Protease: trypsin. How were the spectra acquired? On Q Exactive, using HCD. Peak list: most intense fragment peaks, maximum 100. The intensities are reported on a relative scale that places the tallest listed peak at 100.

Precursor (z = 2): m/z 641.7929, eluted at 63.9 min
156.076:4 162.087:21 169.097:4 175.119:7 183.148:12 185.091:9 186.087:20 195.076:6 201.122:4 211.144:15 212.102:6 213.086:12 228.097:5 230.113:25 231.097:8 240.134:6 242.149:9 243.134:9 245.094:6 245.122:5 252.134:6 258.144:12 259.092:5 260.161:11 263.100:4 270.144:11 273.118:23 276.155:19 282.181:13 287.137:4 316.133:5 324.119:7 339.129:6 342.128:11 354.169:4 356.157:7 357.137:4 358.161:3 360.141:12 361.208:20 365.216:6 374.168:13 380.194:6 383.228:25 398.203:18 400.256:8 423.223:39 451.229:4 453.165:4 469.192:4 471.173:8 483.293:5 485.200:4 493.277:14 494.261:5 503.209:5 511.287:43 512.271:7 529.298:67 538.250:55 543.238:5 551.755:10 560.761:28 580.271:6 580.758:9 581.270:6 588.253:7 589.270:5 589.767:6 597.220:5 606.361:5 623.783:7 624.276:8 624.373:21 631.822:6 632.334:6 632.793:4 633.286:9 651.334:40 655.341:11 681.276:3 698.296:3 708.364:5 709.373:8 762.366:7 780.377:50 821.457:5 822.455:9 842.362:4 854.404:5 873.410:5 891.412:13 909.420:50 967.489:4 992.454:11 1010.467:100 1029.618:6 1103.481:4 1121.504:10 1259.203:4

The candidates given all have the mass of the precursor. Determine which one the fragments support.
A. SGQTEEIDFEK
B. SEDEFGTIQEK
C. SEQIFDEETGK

SGQTEEIDFEK, choice A.

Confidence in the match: near certain, 99%
Annotation: 1010.47 [y8]; 538.25 [y4]; 909.42 [y7]; 780.38 [y6]; 651.33 [y5]; 423.22 [y3]; 560.76 [y9-H2O²⁺]; 230.11 [int QT]; 273.12 [b3]; 186.09 [int GQ]; 276.16 [y2]; 891.41 [y7-H2O]; 374.17 [b4]; 360.14 [int TEE]; 258.14 [y2-H2O]; 213.09 [int TE-H2O]; 342.13 [int TEE-H2O]; 992.45 [y8-H2O]; 1121.50 [y9-NH3]; 243.13 [int EI]; 633.29 [precursor-NH3²⁺]; 231.10 [int TE]; 762.37 [y6-H2O]; 356.16 [b4-H2O]; 212.10 [int QT-H2O]; 589.77 [y10-NH3²⁺]; 245.12 [a3]; 259.09 [int EE]; 589.27 [y10-H2O²⁺]; 503.21 [b5]; 357.14 [b4-NH3]; 632.79 [precursor-H2O²⁺]; 263.10 [int DF]; 287.14 [int GQT]; 485.20 [b5-H2O]; 358.16 [int EID]